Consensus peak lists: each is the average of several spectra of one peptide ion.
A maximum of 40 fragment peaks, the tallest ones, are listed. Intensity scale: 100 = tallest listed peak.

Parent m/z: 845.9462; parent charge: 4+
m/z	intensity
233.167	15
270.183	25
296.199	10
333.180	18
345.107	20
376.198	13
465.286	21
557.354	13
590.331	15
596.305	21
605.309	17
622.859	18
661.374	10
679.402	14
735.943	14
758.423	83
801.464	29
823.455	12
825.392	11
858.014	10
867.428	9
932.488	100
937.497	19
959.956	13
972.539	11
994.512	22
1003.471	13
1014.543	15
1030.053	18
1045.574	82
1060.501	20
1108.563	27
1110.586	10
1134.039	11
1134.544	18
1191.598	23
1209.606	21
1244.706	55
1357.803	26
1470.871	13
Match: IITHPNFNGNTLDNDIMLIK(+71.04)LSSPATLNSR
Certainty: 99%
Modified residues: propionamide on K20; Calculated mass: 3379.7558 Da; Residues the ladder does not order: I1-H4, P5-F7, N14-D15, T26-L27, N28-R30
Marked peaks:
mz,ion
376.198,y3
590.331,y5
661.374,y6
758.423,y7
932.488,y9
1045.574,y10
1244.706,y11
622.859,y11^2+
1357.803,y12
679.402,y12^2+
1470.871,y13
735.943,y13^2+
801.464,y14^2+
858.014,y15^2+
972.539,y17^2+
1030.053,y18^2+
465.286,b4
823.455,b7
937.497,b8
994.512,b9
1108.563,b10
1209.606,b11
605.309,b11^2+
1191.598,b11-18
596.305,b11-18^2+
825.392,b15-17^2+
345.107,int(DND)
557.354,int(MLIK(+71.04))

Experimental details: Organism(s): Escherichia coli. Which fragmentation method? HCD.